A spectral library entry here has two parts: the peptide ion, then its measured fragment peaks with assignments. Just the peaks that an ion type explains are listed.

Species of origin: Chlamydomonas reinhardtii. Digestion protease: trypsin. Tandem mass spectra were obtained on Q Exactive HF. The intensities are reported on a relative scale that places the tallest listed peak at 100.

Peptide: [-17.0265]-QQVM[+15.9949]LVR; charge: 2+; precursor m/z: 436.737
158.093 15 y1-NH3
175.119 100 y1
212.103 15 a2
240.098 55 b2
274.187 38 y2
311.172 19 a3
339.168 46 b3
387.271 54 y3
404.739 20 p-CH4SO^2+
470.310 73 y4-CH4SO
486.200 23 b4
534.308 50 y4
569.375 54 y5-CH4SO
633.373 15 y5
Confidence: secure, 99%